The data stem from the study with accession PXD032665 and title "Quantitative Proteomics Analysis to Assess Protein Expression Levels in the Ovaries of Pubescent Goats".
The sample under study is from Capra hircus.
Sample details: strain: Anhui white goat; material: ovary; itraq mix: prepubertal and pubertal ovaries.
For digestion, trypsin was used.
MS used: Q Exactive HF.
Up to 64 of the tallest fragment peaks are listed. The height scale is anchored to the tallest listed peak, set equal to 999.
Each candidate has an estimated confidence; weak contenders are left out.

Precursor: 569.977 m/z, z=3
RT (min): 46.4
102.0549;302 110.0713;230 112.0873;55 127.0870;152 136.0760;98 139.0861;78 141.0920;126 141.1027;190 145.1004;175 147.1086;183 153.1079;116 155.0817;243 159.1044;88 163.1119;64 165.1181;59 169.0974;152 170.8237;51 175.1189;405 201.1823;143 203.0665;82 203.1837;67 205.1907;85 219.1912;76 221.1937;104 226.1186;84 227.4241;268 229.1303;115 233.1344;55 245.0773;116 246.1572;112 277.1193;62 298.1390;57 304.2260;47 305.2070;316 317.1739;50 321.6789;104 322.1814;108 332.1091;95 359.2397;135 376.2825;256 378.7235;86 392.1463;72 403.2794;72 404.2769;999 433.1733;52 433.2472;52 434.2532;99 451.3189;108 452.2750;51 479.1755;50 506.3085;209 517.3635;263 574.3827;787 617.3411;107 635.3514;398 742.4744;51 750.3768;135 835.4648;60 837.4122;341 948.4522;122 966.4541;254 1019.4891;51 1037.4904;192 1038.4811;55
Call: [iTRAQ8plex]-VLGPAESDEFLAR
P(correct): 99%
PTMs: an iTRAQ 8-plex tag on the N-terminus; Elemental formula: C69[13C]7H122N19[15N]O24; Share of listed intensity explained: 67%; Cleavages seen: 12 of 12; From protein: Ubiquitin protein ligase E3 component n-recognin 4 (UBR4, A0A452FNZ8); Species: Capra hircus
Ions assigned:
102.0549;302(imm(E)) 110.0713;230(?) 112.0873;55(imm(R-NH3)) 127.0870;152(internal GP-CO) 136.0760;98(?) 139.0861;78(?) 141.0920;126(?) 141.1027;190(internal PA-CO) 145.1004;175(?) 147.1086;183(?) 153.1079;116(?) 155.0817;243(internal GP) 159.1044;88(?) 163.1119;64(?) 165.1181;59(?) 169.0974;152(internal PA) 170.8237;51(?) 175.1189;405(y1) 201.1823;143(?) 203.0665;82(internal SD) 203.1837;67(?) 205.1907;85(?) 219.1912;76(?) 221.1937;104(?) 226.1186;84(internal GPA) 227.4241;268(?) 229.1303;115(y2-NH3) 233.1344;55(?) 245.0773;116(internal DE) 246.1572;112(y2) 277.1193;62(internal EF) 298.1390;57(internal PAE) 304.2260;47(?) 305.2070;316(?) 317.1739;50(?) 321.6789;104(?) 322.1814;108(?) 332.1091;95(internal ESD) 359.2397;135(y3) 376.2825;256(a1) 378.7235;86(?) 392.1463;72(internal DEF) 403.2794;72(?) 404.2769;999(b1) 433.1733;52(?) 433.2472;52(?) 434.2532;99(?) 451.3189;108(?) 452.2750;51(?) 479.1755;50(internal SDEF) 506.3085;209(y4) 517.3635;263(b2) 574.3827;787(b3) 617.3411;107(y5-H2O) 635.3514;398(y5) 742.4744;51(b5) 750.3768;135(y6) 835.4648;60(?) 837.4122;341(y7) 948.4522;122(y8-H2O) 966.4541;254(y8) 1019.4891;51(y9-H2O) 1037.4904;192(y9) 1038.4811;55(?)